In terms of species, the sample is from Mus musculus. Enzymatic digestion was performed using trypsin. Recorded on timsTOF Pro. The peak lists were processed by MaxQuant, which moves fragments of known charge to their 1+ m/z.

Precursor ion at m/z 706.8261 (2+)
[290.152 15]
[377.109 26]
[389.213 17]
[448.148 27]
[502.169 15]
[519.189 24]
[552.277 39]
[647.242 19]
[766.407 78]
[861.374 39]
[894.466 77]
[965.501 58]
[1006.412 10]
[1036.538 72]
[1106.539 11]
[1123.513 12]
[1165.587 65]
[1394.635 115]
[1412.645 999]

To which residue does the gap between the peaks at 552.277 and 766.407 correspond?
That is a gap of 214.130, so it matches lysine (K) with hydroxyisobutyrylation (residue mass 214.132).

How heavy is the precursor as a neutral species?
The calculation (m/z − 1.00728) × 2 returns 1411.638 Da.

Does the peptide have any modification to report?
Yes. Modification(s): carbamidomethylation on C1 and hydroxyisobutyrylation on K7.

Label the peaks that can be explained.
377.109: b3; 389.213: y3; 448.148: b4; 519.189: b5; 552.277: y4; 647.242: b6; 766.407: y5; 861.374: b7; 894.466: y6; 965.501: y7; 1036.538: y8; 1123.513: b9; 1165.587: y9; 1412.645: parent

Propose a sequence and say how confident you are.
C[Carbamidomethyl]SEAAQK[hydroxyisobutyryl]YVDR
Probability correct: 0.90

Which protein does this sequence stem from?
Heme oxygenase 2 (Hmox2, O70252), residues 126 to 136.

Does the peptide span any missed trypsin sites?
There are none.